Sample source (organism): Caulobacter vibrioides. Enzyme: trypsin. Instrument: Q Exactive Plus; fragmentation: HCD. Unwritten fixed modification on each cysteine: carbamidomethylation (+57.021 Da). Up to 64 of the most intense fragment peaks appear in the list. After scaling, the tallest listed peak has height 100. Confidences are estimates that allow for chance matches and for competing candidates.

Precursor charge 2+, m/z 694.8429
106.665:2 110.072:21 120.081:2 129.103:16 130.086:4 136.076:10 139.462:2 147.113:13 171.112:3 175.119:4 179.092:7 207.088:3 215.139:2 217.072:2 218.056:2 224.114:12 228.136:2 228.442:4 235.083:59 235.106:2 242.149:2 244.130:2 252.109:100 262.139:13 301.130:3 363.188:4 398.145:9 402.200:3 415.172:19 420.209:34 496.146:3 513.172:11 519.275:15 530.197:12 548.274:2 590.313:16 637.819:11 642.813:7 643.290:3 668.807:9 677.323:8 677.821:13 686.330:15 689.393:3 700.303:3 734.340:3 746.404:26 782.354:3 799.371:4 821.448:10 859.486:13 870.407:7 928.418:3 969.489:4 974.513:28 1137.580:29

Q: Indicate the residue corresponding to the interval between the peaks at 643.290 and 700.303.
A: Here the gap is 57.013, a match for glycine (G) with its residue mass of 57.021.

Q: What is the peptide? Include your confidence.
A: NHYDIGVAVGTDK (prob. 99%)

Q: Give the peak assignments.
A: 252.109 [b2], 235.083 [b2-NH3], 420.209 [y4], 1137.580 [y11], 974.513 [y10], 746.404 [y8], 110.072 [immonium H], 415.172 [b3], 590.313 [y6], 129.103 [y1-H2O], 519.275 [y5], 686.330 [precursor-NH3^2], 859.486 [y9], 262.139 [y2], 147.113 [y1], 224.114 [a2], 530.197 [b4], 637.819 [y12^2], 513.172 [b4-NH3], 136.076 [immonium Y], 398.145 [b3-NH3], 870.407 [b8], 130.086 [y1-NH3], 799.371 [b7], 363.188 [y3], 969.489 [b9], 402.200 [y4-H2O], 643.290 [b5], 301.130 [internal-HY], 782.354 [b7-NH3], 700.303 [b6], 171.112 [internal-IG], 244.130 [y2-H2O], 228.136 [internal-GVA]

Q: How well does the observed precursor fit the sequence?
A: From the calculated m/z, 694.8439, an error of -1.4 ppm follows.

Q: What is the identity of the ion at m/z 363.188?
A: The peak at m/z 363.188 is y3: the last 3 residues (TDK), charge 1+.